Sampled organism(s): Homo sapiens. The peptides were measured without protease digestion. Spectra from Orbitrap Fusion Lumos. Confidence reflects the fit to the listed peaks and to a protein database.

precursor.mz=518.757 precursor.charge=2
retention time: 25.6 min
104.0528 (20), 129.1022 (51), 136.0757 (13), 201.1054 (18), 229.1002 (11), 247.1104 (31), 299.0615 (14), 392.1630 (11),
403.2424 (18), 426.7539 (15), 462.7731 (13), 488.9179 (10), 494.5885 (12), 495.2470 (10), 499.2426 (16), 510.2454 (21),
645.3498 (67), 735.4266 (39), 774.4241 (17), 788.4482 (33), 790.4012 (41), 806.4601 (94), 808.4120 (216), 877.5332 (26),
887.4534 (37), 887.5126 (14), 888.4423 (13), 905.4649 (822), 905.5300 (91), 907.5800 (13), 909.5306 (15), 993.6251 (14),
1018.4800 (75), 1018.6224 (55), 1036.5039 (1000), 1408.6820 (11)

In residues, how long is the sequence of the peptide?
Its length is 8 residues.

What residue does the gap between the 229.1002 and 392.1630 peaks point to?
The step is 163.0628; tyrosine (Y) has residue mass 163.0633 and matches it.

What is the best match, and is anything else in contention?
MPYKRNPM [0.99]

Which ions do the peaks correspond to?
[(247.1104, "y2"), (645.3498, "y5"), (808.4120, "y6"), (905.4649, "y7"), (229.1002, "b2"), (392.1630, "b3"), (790.4012, "b6"), (887.4534, "b7"), (499.2426, "y4-H2O"), (888.4423, "y7-NH3"), (201.1054, "a2"), (510.2454, "precursor-NH3^2+"), (1036.5039, "precursor"), (104.0528, "M immonium"), (136.0757, "Y immonium")]
Another precursor seems to contribute: ELRAHKAVL (2+, m/z 518.82): b6 735.4266, b7 806.4601, b8 905.5300, y8 907.5800